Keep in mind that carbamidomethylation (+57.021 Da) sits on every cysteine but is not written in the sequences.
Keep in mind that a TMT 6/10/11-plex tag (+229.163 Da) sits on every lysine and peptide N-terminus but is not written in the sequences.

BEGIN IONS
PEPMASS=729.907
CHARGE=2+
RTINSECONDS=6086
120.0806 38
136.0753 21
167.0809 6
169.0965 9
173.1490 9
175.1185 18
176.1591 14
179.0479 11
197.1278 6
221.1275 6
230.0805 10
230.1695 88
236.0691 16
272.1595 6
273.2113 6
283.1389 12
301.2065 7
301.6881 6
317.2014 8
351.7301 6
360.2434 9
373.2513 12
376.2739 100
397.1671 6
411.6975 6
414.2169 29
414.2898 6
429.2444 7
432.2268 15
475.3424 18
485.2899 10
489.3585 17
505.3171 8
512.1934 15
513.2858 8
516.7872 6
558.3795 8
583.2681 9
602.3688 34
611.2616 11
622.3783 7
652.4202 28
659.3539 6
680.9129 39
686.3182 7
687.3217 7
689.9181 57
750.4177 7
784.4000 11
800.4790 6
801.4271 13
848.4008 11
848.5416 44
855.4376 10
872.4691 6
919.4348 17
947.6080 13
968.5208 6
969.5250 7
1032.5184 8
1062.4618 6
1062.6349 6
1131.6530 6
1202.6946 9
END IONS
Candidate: S[Phospho]DVPVYLK
Confidence: 99%
Next best: -
Mods: phosphorylation on S1
Molecular formula: C59[13C]8H110N11[15N]2O20P
Theoretical neutral mass: 1457.7937 Da
Share of listed intensity explained: 45%
Bonds covered: 6 of 7
Protein: Centrosomal protein of 170 kDa (CEP170, Q5SW79)
Protein's organism: Homo sapiens
Observed mass: 1457.799 Da
Residues the ladder does not order: P4-V5
Peak annotations: {"imm Y": 136.0753, "whole tag": 230.1695, "y1": 376.2739, "b1": 397.1671, "b2-H3PO4": 414.2169, "y2": 489.3585, "b2": 512.1934, "b3-H3PO4": 513.2858, "a3": 583.2681, "b3": 611.2616, "y3": 652.4202, "precursor-H3PO4^2+": 680.9129, "y5": 848.5416, "b6-H3PO4": 872.4691, "y6": 947.6080, "y7": 1062.6349}

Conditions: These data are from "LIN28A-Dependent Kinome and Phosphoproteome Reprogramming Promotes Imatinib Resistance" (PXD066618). Sample source (organism): Homo sapiens. Sample details: material: cells; medium: IMDM with GlutaMAX and 10% fetal bovine serum; extract: pSer/pThr phosphopeptides (Ti4+-IMAC). Digestion protease: trypsin. Instrument: Q Exactive Plus (fragmentation by HCD).